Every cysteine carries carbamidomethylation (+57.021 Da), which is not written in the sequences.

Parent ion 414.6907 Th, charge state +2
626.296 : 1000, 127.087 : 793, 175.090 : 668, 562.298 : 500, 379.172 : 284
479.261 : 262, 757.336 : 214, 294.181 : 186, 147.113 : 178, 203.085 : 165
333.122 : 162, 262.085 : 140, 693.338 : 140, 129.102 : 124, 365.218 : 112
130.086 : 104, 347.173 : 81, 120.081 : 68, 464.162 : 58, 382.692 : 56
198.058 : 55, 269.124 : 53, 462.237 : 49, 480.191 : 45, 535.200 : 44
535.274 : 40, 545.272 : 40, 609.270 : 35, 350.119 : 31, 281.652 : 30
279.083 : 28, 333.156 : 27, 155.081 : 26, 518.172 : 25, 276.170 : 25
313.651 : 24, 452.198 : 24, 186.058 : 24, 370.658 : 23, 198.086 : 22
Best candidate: AMM[+15.9949]NAFK
P(correct): 0.99
Modified residues: oxidation on M3
Molecular formula: C35H57N9O10S2
Calculated monoisotopic mass: 827.3670 Da
Explained intensity: 82%
Bond coverage: 6 of 6
Source protein: Transcription initiation factor IIB (GTF2B, Q00403)
Location: 113-119
Species: Homo sapiens
Neutral mass: 827.367 Da
Order not fixed by the main ion series: none
Labelled peaks: F immonium 120.081, y1-H2O 129.102, y1-NH3 130.086, y1 147.113, a2 175.090, b2 203.085, int(M[+15.9949]N) 262.085, y2-H2O 276.170, int(MM[+15.9949]) 279.083, y5-CH4SO(2+) 281.652, y2 294.181, y5(2+) 313.651, int(M[+15.9949]NA) 333.122, int(NAF) 333.156, y6-CH4SO(2+) 347.173, b3 350.119, y3 365.218, y6-NH3(2+) 370.658, y6(2+) 379.172, p-CH4SO(2+) 382.692, y4-NH3 462.237, b4 464.162, y4 479.261, int(M[+15.9949]NAF) 480.191, b5-NH3 518.172, b5 535.200, y5-CH4SO 562.298, y5-NH3 609.270, y5 626.296, y6-CH4SO 693.338, y6 757.336

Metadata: Material from Homo sapiens was analysed. Cleavage enzyme: trypsin. The experiment used HCD for fragmentation.